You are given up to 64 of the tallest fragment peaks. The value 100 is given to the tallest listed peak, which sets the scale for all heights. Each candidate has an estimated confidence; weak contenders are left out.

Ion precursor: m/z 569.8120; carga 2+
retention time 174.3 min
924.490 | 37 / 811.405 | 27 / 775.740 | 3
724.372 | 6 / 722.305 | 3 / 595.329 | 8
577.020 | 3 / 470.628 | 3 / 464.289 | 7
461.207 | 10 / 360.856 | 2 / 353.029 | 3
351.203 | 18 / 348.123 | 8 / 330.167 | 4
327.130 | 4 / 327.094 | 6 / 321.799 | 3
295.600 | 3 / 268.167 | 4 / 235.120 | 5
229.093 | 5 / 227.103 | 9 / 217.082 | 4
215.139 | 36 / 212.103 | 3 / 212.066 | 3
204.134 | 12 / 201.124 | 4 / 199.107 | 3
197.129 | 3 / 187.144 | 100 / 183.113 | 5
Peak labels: 204.134 y2 | 351.203 y3 | 464.289 y4 | 595.329 y5 | 724.372 y6 | 811.405 y7 | 924.490 y8 | 215.139 b2 | 197.129 b2-H2O | 187.144 a2 | 183.113 LS-H2O internal | 201.124 LS internal | 217.082 SE internal | 330.167 LSE internal | 348.123 SEM internal | 461.207 LSEM internal
Shortlist:
* TLLSEMLFGK: confident, 99%
Precursor error: -0.8 ppm

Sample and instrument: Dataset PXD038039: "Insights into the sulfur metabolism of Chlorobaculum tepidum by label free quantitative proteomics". The sample material stems from Chlorobaculum tepidum TLS. Lysis in S-TRAP buffer, TCEP/IAA, S-TRAP digestion, C18 desalting; nanoLC (C18, 45 min gradient for globules, 180 min for cells) on Orbitrap Fusion Lumos, DDA, HCD. Experimental condition: material: whole cell lysate; time: 40 hours post incubation. The proteins underwent trypsin digestion. Fragmentation type: HCD.